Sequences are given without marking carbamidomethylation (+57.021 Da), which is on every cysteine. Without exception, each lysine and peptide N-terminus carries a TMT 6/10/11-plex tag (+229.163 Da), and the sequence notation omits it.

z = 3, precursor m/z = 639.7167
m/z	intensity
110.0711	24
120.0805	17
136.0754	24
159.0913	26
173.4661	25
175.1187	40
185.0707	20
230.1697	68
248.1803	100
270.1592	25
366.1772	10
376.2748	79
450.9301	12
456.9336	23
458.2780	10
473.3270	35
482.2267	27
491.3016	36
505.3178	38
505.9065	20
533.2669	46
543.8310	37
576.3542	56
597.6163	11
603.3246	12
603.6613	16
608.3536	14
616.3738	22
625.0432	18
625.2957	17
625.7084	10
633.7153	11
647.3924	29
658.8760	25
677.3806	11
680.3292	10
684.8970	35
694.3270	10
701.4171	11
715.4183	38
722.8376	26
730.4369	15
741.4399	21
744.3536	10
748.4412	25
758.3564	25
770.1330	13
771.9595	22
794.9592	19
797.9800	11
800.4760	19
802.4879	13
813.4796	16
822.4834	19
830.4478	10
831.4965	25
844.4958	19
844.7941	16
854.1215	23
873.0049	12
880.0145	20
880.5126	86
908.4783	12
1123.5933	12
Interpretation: VEVKGDETIITVR - 99%
Modified residues: only the fixed ones
Monoisotopic mass: 1916.1348 Da
Explained intensity: 23%
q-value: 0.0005
Taxon: Chaetomium thermophilum
Peak assignments:
  175.1187 y1
  230.1697 cleaved tag
  458.2780 b2
  543.8310 b6(2+)
  608.3536 b7(2+)
  633.7153 precursor-18(3+)
  658.8760 b8(2+)
  715.4183 b9(2+)
  730.4369 y11(2+)
  771.9595 b10(2+)
  794.9592 y12(2+)
  813.4796 y7-18
  822.4834 b11(2+)
  831.4965 y7

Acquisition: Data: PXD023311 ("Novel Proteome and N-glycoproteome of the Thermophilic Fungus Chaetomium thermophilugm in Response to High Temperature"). The origin of the sample is Thermochaetoides thermophila. Mycelium ground in liquid nitrogen, phenol extraction, trypsin digestion, TMT-10plex labelling, high-pH reversed-phase fractionation; HILIC glycopeptide enrichment with PNGase F deglycosylation; nanoLC-MS/MS data-dependent acquisition on Orbitrap. The sample: strain: CGMCC 3.17990; material: mycelium; medium: CCM medium; time: 3 days growth; temperature: 30, 50 and 55 °C mixed in one TMT set; fraction: 18. Enzyme used for proteolysis: trypsin. Fragmentation by HCD; spectra measured on Q Exactive Plus.